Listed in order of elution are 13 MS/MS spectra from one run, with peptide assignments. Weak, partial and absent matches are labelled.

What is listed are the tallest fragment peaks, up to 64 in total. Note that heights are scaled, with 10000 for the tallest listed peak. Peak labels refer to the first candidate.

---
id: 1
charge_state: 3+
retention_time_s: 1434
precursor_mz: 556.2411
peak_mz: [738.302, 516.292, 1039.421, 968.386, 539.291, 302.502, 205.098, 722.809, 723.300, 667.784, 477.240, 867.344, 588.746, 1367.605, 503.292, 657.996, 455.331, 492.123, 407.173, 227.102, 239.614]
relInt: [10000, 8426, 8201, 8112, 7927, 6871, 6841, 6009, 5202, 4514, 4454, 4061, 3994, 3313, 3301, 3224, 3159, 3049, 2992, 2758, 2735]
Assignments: 516.292: y5, 738.302: y6 +C[Cysteinyl], 867.344: y7 +E, 968.386: y8 +T, 1039.421: y9 +A, 588.746: y10++ +H, 667.784: y12++ +AS, 205.098: b2 +GF, 722.809: y13-H2O++, 723.300: y13-NH3++
Call: GFQASHATEC[Cysteinyl]GGQVR (prob. 0.90)
Bond coverage: 8 of 14
Protein match: Bone morphogenetic protein 1 (BMP1, P13497)
Order taken from the database: G1-F2, A4-S5, G11-R15

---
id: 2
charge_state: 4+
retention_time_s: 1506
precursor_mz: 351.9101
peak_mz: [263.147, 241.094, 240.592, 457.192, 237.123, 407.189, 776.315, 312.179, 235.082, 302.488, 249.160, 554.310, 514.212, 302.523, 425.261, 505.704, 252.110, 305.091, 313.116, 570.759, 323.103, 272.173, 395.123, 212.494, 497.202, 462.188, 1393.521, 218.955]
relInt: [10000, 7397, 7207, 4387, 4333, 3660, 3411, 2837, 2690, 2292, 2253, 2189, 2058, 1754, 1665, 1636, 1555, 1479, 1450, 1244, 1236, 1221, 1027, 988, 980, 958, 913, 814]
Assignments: 312.179: y2 +HR, 425.261: y3 +L, 554.310: y4 +E, 776.315: y5 +C[Cysteinyl], 457.192: y6++ +H, 514.212: y7++ +N, 570.759: y8++ +L, 505.704: y7-NH3++, 237.123: a2
Call: TYLNHC[Cysteinyl]ELHR (prob. 0.90)
Bond coverage: 7 of 9
Protein match: Follistatin-related protein 1 (FSTL1, Q12841)
Order taken from the database: T1-Y2, H9-R10

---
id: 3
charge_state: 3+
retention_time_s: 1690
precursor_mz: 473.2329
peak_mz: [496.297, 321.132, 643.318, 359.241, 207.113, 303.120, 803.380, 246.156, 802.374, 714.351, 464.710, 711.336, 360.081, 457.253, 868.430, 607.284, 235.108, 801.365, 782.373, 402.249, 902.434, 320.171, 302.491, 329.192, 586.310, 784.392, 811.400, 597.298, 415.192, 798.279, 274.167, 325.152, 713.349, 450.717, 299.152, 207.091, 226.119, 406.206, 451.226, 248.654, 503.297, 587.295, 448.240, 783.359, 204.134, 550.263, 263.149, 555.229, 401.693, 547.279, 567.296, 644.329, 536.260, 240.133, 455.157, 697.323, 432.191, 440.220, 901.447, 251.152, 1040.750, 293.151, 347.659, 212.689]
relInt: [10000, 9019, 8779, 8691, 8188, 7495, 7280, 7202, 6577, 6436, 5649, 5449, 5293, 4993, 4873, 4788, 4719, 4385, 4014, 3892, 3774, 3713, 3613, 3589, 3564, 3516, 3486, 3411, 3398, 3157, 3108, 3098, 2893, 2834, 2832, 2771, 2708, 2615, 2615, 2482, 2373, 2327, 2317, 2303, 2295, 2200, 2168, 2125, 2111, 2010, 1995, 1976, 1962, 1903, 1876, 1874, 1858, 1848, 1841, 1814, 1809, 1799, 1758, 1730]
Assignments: 329.192: y3 +GPR, 457.253: y4 +Q, 643.318: y6 +GE, 714.351: y7 +A, 811.400: y8 +P, 406.206: y8++, 868.430: y9 +G, 547.279: y11++ +PQ, 325.152: b4, 550.263: b6 +PQ, 607.284: b7 +G, 440.220: y4-NH3, 697.323: y7-NH3, 240.133: a3, 226.119: int(GPA)
Call: GPP[Oxidation]GPQGPAGEQGPR (prob. 0.70); alternatively another sequence or form (prob. 0.30)

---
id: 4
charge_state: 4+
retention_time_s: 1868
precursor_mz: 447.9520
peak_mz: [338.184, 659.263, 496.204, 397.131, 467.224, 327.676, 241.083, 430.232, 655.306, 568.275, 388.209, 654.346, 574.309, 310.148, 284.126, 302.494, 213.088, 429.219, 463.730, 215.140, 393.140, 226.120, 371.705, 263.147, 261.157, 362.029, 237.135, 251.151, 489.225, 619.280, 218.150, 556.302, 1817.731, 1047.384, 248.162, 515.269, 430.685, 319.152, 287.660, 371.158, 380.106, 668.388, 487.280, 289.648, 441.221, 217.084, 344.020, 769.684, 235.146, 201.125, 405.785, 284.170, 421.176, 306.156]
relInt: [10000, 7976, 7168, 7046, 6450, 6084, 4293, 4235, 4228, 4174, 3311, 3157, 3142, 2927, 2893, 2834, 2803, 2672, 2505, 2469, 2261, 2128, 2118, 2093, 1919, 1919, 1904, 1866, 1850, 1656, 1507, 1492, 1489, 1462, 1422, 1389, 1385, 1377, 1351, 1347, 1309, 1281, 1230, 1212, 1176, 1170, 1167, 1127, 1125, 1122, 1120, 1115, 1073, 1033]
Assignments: 397.131: y2 +C[Cysteinyl]R, 496.204: y3 +V, 659.263: y4 +Y, 1047.384: y8, 251.151: b2 +LH, 388.209: b3 +H, 487.280: b4 +V, 574.309: b5 +S, 287.660: b5++, 371.705: b7++ +PA, 429.219: b8++ +D, 380.106: y2-NH3, 556.302: b5-H2O, 463.730: b9-H2O++, 284.126: int(PAD), 371.158: int(SPAD)
Call: LHHVSPADSGEYVC[Cysteinyl]R (prob. 0.90)
Bond coverage: 9 of 14
Protein match: Basement membrane-specific heparan sulfate proteoglycan core protein (HSPG2, P98160)
Order taken from the database: L1-H2, P6-A7, S9-E11, C14-R15

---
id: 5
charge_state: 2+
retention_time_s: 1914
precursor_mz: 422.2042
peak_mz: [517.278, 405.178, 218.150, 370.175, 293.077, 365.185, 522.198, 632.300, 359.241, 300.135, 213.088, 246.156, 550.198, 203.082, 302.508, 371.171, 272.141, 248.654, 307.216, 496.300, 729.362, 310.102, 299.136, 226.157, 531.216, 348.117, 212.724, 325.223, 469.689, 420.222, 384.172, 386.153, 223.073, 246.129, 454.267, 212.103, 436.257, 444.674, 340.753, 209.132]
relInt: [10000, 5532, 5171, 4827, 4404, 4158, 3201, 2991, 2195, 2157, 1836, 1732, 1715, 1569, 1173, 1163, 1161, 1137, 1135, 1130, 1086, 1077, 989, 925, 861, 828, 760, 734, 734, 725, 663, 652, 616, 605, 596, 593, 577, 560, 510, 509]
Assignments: 218.150: y2 +AK, 420.222: y3 +W[Oxidation], 517.278: y4 +P, 632.300: y5 +D, 729.362: y6 +P, 365.185: y6++, 212.103: b2 +NP, 310.102: b3-NH3, 299.136: a3, 371.171: int(PW[Oxidation]A)
Call: NPDPW[Oxidation]AK (prob. 0.60); alternatively NPDP[Oxidation]WAK (prob. 0.15); alternatively another sequence or form (prob. 0.25)
The doubt is over which residue is modified.

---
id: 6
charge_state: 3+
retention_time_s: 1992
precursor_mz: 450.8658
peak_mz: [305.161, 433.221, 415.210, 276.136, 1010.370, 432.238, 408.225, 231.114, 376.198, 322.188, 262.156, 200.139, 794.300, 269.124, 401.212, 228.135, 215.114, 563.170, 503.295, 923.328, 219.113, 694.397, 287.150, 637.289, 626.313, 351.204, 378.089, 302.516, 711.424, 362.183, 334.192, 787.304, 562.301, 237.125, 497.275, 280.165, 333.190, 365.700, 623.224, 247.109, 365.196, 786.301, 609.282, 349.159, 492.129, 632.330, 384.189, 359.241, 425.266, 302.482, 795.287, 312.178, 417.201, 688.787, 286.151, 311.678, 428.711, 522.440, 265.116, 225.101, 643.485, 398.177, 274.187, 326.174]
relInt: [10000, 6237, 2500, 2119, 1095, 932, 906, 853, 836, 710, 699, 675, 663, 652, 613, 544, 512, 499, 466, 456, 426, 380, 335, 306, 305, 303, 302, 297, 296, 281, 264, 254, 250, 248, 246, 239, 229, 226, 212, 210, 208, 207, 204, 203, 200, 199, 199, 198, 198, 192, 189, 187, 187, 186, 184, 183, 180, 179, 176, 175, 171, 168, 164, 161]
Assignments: 401.212: y3 +PER, 623.224: y4 +C[Cysteinyl], 794.300: y6 +GN, 923.328: y7 +E, 1010.370: y8 +S, 228.135: b2 +IN, 286.151: y2-H2O, 384.189: y3-NH3, 200.139: a2
Call: INISEGNC[Cysteinyl]PER (prob. 0.40); alternatively another sequence or form (prob. 0.60)

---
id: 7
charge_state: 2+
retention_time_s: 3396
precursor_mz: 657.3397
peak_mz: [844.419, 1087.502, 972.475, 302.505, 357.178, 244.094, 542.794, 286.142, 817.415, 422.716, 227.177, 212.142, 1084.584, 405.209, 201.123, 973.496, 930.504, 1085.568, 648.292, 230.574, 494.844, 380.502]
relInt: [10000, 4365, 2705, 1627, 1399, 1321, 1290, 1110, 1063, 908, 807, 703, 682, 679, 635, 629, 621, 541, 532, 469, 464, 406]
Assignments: 405.209: y3 +TER, 648.292: y5 +QD, 844.419: y7 +PV, 422.716: y7++, 972.475: y9 +GA, 1087.502: y10 +D, 227.177: b2 +LL, 244.094: int(QD), 286.142: int(LDG), 357.178: int(LDGA)
Call: LLDGAPVQDTER (prob. 0.90)
Bond coverage: 5 of 11
Protein match: Inactive tyrosine-protein kinase 7 (PTK7, Q13308)
Order taken from the database: G4-A5, P6-V7, Q8-D9, T10-R12

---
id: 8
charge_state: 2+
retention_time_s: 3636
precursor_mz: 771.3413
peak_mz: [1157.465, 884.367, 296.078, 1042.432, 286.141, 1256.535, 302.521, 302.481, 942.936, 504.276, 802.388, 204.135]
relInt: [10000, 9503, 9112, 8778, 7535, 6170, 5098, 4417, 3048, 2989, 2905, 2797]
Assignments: 884.367: y6, 1042.432: y8 +GT, 1157.465: y9 +D, 1256.535: y10 +V, 286.141: b3 +DAV
Call: DAVVDGTPC[Cysteinyl]YQVR (prob. 0.35); alternatively another sequence or form (prob. 0.65)

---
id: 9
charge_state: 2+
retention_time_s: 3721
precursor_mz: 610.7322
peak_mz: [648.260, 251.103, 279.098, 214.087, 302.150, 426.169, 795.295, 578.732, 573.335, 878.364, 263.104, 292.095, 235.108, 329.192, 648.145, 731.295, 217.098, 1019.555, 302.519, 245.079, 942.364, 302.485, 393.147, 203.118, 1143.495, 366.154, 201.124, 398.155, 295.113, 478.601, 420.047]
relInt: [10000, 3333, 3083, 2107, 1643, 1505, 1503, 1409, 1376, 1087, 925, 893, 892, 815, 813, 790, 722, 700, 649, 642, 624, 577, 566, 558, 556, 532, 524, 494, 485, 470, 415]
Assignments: 329.192: y3 +PGR, 648.260: y5 +PC[Cysteinyl], 795.295: y6 +M[Oxidation], 398.155: y6++, 942.364: y7 +F, 279.098: b2 +DY, 426.169: b3 +F, 731.295: y6-CH4SO, 366.154: y6-CH4SO++, 878.364: y7-CH4SO, 251.103: a2, 578.732: precursor-CH4SO++, 295.113: int(FM[Oxidation])
Call: DYFM[Oxidation]PC[Cysteinyl]PGR (prob. 0.85); alternatively another sequence or form (prob. 0.15)
Bond coverage: 4 of 8
Protein match: Hemopexin (HPX, P02790)
Order taken from the database: D1-Y2, P5-C6, P7-R9

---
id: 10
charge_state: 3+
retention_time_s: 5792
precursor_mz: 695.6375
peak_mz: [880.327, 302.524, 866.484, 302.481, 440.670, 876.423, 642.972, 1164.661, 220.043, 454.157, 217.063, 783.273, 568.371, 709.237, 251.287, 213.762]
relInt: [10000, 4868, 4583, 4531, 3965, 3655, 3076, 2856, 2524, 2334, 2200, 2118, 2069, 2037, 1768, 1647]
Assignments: 454.157: y3 +GC[Cysteinyl]R, 783.273: y6 +VDD, 880.327: y7 +P, 440.670: y7++
Call: LDQEDALLGSYPVDDGC[Cysteinyl]R (prob. 0.40); alternatively another sequence or form (prob. 0.60)

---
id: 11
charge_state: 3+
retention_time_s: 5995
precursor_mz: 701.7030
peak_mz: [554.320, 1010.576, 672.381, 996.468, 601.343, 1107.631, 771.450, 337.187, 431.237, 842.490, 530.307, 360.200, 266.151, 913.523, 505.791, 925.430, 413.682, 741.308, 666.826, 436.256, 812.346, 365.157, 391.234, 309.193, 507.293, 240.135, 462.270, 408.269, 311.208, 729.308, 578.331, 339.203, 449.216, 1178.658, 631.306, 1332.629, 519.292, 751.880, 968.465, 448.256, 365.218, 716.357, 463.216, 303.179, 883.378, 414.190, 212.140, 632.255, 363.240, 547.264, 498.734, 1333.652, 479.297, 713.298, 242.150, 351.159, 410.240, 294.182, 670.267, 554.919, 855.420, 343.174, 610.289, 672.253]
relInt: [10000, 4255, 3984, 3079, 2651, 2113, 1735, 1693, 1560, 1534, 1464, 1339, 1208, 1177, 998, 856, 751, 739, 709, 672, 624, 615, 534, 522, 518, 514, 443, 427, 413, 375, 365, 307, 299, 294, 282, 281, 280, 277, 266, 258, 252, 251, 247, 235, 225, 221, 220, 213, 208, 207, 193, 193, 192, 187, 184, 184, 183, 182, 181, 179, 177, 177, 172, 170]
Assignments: 303.179: y3 +GAR, 360.200: y4 +G, 431.237: y5 +A, 530.307: y6 +V, 601.343: y7 +A, 672.381: y8 +A, 771.450: y9 +V, 842.490: y10 +A, 913.523: y11 +A, 1010.576: y12 +P, 505.791: y12++, 1107.631: y13 +P, 554.320: y13++, 1178.658: y14 +A, 632.255: b6, 729.308: b7 +P, 925.430: b9 +PV, 996.468: b10 +A, 343.174: y4-NH3, 240.135: int(PAA), 242.150: int(AAV), 266.151: int(APP), 294.182: int(PPV), 337.187: int(APPA), 339.203: int(PAAV), 365.218: int(PPVA), 391.234: int(PPPV), 410.240: int(PAAVA), 436.256: int(PPAAV), 462.270: int(PPPVA), 507.293: int(PPAAVA)
Call: LAAC[Cysteinyl]GPPPVAPPAAVAAVAGGAR (prob. 0.80); alternatively another sequence or form (prob. 0.20)

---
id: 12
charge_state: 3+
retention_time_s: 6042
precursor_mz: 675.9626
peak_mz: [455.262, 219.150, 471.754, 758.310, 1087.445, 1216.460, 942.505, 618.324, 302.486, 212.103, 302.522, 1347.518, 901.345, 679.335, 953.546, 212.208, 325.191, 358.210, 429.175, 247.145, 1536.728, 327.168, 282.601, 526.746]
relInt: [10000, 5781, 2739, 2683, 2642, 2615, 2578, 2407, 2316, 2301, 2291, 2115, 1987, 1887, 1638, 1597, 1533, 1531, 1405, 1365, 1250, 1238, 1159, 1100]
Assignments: 901.345: y6, 1087.445: y8 +SV, 758.310: y12++, 247.145: b2 +FV, 679.335: b6, 1347.518: b11, 219.150: a2
Call: FVYTPAMESVC[Cysteinyl]GYFHR (prob. 0.40); alternatively another sequence or form (prob. 0.60)

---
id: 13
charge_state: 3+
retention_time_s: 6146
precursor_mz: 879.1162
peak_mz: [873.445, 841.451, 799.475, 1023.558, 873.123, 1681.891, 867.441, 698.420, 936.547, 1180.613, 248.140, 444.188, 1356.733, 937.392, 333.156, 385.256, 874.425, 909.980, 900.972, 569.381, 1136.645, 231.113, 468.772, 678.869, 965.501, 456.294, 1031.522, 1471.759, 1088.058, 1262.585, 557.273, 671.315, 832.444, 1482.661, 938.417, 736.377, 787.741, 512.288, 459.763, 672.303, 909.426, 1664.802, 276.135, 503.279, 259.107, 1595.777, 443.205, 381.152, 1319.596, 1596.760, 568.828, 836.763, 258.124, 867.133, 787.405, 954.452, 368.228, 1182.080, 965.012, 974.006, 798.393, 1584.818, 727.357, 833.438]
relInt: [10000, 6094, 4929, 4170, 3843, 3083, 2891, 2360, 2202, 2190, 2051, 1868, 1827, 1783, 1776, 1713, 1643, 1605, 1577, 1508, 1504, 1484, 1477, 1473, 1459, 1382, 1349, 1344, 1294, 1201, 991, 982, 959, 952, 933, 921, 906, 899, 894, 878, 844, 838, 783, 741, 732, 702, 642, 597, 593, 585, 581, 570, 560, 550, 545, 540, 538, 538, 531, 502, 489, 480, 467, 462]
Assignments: 385.256: y3 +PLR, 456.294: y4 +A, 569.381: y5 +L, 698.420: y6 +E, 799.475: y7 +T, 468.772: y8++ +H, 1023.558: y9 +S, 512.288: y9++, 1136.645: y10 +L, 568.828: y10++, 1356.733: y12 +GY, 678.869: y12++, 1471.759: y13 +D, 736.377: y13++, 1681.891: y15 +PI, 841.451: y15++, 909.980: y16++ +H, 974.006: y17++ +Q, 1031.522: y18++ +D, 1088.058: y19++ +L, 1180.613: y21++ +GQ, 787.405: y21+++, 276.135: b2 +QF, 333.156: b3 +G, 954.452: b8, 368.228: y3-NH3, 459.763: y8-H2O++, 503.279: y9-H2O++, 832.444: y15-H2O++, 900.972: y16-H2O++, 965.012: y17-H2O++, 965.501: y17-NH3++, 258.124: b2-H2O, 259.107: b2-NH3, 443.205: b4-H2O, 444.188: b4-NH3, 557.273: b5-NH3, 671.315: b6-H2O, 672.303: b6-NH3, 1262.585: b11-NH3, 1319.596: b12-NH3, 1482.661: b13-NH3, 248.140: a2, 873.123: precursor-H2O+++, 873.445: precursor-NH3+++, 381.152: int(DQH), 787.741: y21+++ M+1
Call: QFGQLDQHPIDGYLSHTELAPLR (prob. 0.99)
Bond coverage: 17 of 22
Protein match: SPARC (SPARC, P09486)
Order taken from the database: Q1-F2, P9-I10, G12-Y13, P21-R23

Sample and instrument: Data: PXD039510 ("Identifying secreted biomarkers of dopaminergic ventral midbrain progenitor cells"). Organism of origin: Homo sapiens. Secreted proteins from human embryonic stem cell-derived caudal (dopaminergic) and rostral ventral midbrain progenitor cultures were compared by shotgun proteomics to find supernatant biomarkers for quality control of cell therapy products for Parkinson's disease. The two variants differ only by FGF8b addition at day 9 for the caudal condition; global supernatant and extracellular-vesicle enriched fractions were analysed. Recorded for this sample: method: label-free LC-MS/MS, Q Exactive HF-X. Proteins were digested with trypsin. Fragment ions were generated by HCD.